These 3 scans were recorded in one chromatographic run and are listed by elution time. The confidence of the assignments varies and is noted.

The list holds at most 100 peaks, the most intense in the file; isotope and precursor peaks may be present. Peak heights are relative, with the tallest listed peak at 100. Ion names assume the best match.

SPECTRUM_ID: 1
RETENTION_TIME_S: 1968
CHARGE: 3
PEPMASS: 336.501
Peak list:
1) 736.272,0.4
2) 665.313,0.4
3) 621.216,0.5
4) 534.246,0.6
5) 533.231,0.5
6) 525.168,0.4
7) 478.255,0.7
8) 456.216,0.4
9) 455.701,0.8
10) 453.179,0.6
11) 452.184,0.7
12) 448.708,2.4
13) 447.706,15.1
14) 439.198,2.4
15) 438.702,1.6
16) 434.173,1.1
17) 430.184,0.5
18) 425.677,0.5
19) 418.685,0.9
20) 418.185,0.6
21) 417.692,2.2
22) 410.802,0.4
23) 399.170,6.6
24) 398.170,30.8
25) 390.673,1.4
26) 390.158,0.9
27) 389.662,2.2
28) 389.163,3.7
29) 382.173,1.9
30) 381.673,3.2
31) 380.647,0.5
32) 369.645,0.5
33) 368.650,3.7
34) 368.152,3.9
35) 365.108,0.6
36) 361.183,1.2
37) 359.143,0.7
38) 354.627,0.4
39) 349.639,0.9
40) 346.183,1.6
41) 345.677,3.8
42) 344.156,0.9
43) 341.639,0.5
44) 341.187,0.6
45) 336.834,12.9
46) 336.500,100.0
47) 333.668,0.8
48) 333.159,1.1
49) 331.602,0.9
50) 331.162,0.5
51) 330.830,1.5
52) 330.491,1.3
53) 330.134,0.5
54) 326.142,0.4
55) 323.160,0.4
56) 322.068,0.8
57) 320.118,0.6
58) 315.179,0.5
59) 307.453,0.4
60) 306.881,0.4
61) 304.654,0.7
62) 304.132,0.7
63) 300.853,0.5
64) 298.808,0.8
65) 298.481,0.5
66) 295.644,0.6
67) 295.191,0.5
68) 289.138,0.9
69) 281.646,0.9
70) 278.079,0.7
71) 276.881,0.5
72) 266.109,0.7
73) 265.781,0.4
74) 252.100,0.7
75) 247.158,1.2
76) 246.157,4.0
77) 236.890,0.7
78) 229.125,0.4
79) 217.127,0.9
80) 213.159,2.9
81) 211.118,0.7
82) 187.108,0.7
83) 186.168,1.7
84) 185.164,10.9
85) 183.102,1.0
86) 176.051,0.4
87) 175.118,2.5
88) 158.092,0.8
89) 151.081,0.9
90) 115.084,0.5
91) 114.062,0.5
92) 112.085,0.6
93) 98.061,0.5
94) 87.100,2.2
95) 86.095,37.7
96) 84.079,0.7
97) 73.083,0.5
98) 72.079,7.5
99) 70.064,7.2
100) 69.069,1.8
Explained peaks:
y_1	175.118
y_2	246.157
y_3	361.183
y_6^2+	349.639
y_7^2+	398.170
y_7^3+	265.781
y_8^2+	447.706
b_2	213.159
y_1-17	158.092
y_3-17	344.156
y_7-18^2+	389.163
y_8-18^2+	438.702
y_8-17^2+	439.198
a_2	185.164
prec-18^3+	330.491
prec-17^3+	330.830
prec^3+	336.500
internal PIE(ca)GDA	621.216
imm. P	70.064
imm. V	72.079
imm. L/I	86.095
imm. V M+1	73.083
imm. L/I M+1	87.100
a_2 M+1	186.168
y_2 M+1	247.158
prec-17^3+ M+1	331.162
prec^3+ M+1	336.834
y_7-18^2+ M+1	389.662
Rank 1: IVPIEGDAR plus a calcium ion in place of two protons (+37.947 Da), site not determined
How sure: fairly high
Competing matches: none

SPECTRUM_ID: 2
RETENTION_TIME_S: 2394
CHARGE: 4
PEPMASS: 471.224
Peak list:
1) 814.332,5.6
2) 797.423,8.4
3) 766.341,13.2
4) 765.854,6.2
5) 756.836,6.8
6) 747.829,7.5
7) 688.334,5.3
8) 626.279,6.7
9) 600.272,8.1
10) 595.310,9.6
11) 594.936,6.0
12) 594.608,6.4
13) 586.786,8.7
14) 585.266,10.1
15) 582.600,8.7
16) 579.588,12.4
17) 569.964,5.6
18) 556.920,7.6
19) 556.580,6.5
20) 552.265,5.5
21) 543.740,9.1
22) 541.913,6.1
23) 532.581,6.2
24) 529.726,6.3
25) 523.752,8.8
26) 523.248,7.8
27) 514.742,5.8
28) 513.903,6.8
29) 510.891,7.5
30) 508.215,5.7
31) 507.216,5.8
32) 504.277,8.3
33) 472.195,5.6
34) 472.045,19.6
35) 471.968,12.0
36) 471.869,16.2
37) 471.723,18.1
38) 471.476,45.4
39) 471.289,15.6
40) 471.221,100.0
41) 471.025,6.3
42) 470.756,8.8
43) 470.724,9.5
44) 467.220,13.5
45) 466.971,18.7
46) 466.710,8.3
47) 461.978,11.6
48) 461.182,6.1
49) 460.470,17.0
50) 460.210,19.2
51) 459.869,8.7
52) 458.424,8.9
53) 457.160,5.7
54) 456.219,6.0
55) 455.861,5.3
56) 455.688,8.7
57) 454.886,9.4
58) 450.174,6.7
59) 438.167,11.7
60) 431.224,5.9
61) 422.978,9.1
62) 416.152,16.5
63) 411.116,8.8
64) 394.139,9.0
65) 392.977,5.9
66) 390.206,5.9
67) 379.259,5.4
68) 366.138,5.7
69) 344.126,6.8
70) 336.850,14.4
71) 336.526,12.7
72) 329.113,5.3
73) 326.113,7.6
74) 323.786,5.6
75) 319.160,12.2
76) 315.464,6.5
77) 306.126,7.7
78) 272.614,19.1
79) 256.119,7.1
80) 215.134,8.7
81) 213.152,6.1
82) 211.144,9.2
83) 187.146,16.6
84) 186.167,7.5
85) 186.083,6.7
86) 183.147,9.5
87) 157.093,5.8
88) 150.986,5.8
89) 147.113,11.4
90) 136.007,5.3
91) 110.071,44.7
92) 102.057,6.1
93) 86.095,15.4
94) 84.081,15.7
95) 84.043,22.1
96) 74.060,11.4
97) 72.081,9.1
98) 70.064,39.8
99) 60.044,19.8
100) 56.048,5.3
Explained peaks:
y_1	147.113
y_1^2+	74.060
y_3	319.160
y_4	456.219
y_5	585.266
y_7	797.423
y_9^2+	504.277
y_9^3+	336.526
y_14^2+	765.854
y_14^3+	510.891
y_15^3+	556.580
b_6^2+	366.138
b_8^2+	438.167
y_7-18^2+	390.206
y_14-18^2+	756.836
a_2	187.146
prec-18^4+	466.710
prec-17^4+	466.971
prec^4+	471.221
imm. S	60.044
imm. P	70.064
imm. V	72.081
imm. K-17	84.081
imm. L/I	86.095
imm. E	102.057
imm. H	110.071
prec-17^4+ M+1	467.220
Rank 1: TLHPEDGSPIIVEHGDK and a calcium ion in place of two protons (+37.947 Da), position not fixed by the fragments
How sure: fairly high
Competing matches: none

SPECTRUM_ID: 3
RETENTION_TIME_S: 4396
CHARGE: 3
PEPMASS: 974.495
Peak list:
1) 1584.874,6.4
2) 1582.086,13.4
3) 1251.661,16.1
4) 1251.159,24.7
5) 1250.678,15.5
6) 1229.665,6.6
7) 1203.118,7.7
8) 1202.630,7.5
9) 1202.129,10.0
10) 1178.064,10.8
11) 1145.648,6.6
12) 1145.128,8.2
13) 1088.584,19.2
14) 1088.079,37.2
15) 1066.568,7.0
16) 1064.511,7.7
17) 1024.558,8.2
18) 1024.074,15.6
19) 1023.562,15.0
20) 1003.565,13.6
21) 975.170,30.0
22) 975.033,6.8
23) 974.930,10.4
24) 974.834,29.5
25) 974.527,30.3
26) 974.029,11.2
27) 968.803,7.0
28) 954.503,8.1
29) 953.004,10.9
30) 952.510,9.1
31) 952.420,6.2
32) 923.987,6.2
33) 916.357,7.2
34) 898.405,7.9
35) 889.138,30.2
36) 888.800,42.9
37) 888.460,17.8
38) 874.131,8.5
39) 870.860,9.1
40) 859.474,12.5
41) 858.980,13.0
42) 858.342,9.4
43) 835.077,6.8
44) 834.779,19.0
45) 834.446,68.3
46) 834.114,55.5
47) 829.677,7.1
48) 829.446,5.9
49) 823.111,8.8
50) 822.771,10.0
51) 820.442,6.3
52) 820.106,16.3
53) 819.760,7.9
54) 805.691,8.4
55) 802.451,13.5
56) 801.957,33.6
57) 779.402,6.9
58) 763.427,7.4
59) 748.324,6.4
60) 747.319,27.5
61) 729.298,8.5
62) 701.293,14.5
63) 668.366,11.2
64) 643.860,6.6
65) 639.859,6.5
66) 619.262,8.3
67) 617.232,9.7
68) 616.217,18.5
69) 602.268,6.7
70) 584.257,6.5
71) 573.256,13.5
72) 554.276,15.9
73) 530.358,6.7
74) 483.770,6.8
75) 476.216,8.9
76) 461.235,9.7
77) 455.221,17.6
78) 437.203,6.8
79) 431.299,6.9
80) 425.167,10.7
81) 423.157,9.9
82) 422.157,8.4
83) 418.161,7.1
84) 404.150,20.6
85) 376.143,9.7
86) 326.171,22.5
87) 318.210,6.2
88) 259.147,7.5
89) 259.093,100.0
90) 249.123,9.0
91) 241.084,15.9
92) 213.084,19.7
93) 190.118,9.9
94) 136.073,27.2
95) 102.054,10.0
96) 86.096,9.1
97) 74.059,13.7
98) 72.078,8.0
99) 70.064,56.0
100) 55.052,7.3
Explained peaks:
y_1	190.118
y_2	318.210
y_3	431.299
y_4	530.358
y_12^2+	639.859
y_13^2+	668.366
y_16^2+	801.957
y_17^2+	858.980
y_20^2+	1023.562
y_21^2+	1088.079
y_23^2+	1202.129
y_24^2+	1250.678
y_24^3+	834.114
y_25^3+	888.460
b_2	259.093
b_3	422.157
b_6	747.319
b_2-18	241.084
b_3-18	404.150
b_5-18	616.217
b_6-18	729.298
b_7-18	858.342
a_1	102.054
internal PDI	326.171
imm. P	70.064
imm. V	72.078
imm. T	74.059
imm. L/I	86.096
imm. Y	136.073
b_6 M+1	748.324
y_24^3+ M+1	834.446
y_24^3+ M+2	834.779
y_17^2+ M+1	859.474
y_25^3+ M+1	888.800
y_25^3+ M+2	889.138
y_21^2+ M+1	1088.584
y_23^2+ M+1	1202.630
Rank 1: EEYPDIEVTENPVAGGAGQNLHAVIKK(carb)
How sure: medium
Competing matches: EEYPDIEVTENPVAGGAGQNLHAVIK(carb)K (very low)

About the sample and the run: The analysed material came from Haloferax mediterranei ATCC 33500. The study characterises the membrane proteome of the haloarchaeon Haloferax mediterranei grown anaerobically with nitrate (denitrifying conditions). Membranes were solubilised with Triton X-100 into micelles, which were enriched for denitrification enzymes by two anion-exchange chromatography steps, and the crude extract and eluates were analysed by LC-MS/MS. Conditions of this sample: strain: R-4 (ATCC 33500); material: membrane fraction (detergent micelles); genotype: wild type; treatment: anaerobic with 50 mM nitrate (denitrifying); time: 6 days anaerobic incubation; medium: 20% salt water with 0.5% yeast extract; extract: Triton X-100 solubilised membrane proteins; method: reversed-phase peptide LC, positive ESI QTOF, Auto MS/MS. The proteins were cleaved with trypsin. Fragmentation type: CID.